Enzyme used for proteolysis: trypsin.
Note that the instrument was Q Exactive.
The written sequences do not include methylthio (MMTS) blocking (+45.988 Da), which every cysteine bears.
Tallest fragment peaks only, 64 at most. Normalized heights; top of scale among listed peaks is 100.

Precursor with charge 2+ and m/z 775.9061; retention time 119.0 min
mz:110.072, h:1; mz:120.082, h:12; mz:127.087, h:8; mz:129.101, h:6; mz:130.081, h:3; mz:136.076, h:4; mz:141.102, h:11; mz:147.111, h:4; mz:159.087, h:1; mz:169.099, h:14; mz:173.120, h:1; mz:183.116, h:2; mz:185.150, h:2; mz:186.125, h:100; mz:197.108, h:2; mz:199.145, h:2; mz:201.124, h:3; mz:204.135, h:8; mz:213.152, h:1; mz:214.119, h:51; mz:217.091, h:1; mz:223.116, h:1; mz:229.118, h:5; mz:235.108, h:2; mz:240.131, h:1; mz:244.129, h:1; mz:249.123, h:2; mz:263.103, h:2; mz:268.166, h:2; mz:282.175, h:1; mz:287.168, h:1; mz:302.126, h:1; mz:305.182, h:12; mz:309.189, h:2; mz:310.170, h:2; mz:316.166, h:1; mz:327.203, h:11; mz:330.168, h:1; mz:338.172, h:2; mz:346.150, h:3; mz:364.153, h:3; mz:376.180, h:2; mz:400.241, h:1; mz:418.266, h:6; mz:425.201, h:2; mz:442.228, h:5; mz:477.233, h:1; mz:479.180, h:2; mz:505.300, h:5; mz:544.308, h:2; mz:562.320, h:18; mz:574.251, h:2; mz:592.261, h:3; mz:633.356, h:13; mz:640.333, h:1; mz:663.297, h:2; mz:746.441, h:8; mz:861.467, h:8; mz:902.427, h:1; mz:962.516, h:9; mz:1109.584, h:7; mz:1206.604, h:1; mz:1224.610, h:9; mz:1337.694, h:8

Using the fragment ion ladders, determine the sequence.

The precursor has m/z 775.9061 and charge 2+, which gives a neutral mass of 1549.798 Da.

y series read C-terminus first; origin at water plus a proton (19.018):
y1 147.111: +128.093 = K
y2 204.135: +57.024 = G
y3 305.182: +101.047 = T
y4 418.266: +113.084 = L/I
y5 505.300: +87.034 = S
y6 562.320: +57.020 = G
y7 633.356: +71.036 = A
y8 746.441: +113.085 = L/I
y9 861.467: +115.026 = D
y10 962.516: +101.049 = T
y11 1109.584: +147.068 = F
y12 1224.610: +115.026 = D
y13 1337.694: +113.084 = L/I
Delta mass, final y ion to intact peptide (MH+): 213.11 = maybe G + R, or N + V; order not shown

b-ion ladder, read starting at the N-terminus, from a single proton (1.007):
b2 214.119: +213.112 = maybe G + R, or N + V; order not shown
b3 327.203: +113.084 = L/I
b4 442.228: +115.025 = D

So far the sequence reads <gap 213.112>LDFTDLAGSLTGK, with masses in place of the unread parts. L = Leu or Ile.

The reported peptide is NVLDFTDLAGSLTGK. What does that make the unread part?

The gap of 213.112 is NV, calculated 213.111.
Calculated mass 1549.799 Da; observed 1549.798 Da.

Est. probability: 99%
Peak labels:
  186.125 a2
  214.119 b2
  562.320 y6
  633.356 y7
  305.182 y3
  120.082 Imm-F
  327.203 b3
  962.516 y10
  1224.610 y12
  204.135 y2
  861.467 y9
  1337.694 y13
  746.441 y8
  1109.584 y11
  129.101 y1-18
  418.266 y4
  505.300 y5
  442.228 b4
  229.118 internal LD
  147.111 y1
  364.153 internal DFT
  201.124 internal SL
  309.189 b3-18
  479.180 internal DFTD
  263.103 internal DF
  544.308 y6-18
  235.108 internal DF-28
  425.201 b4-17
  249.123 internal FT
  477.233 internal LDFT
  1206.604 y12-18
  330.168 internal TDL
  287.168 y3-18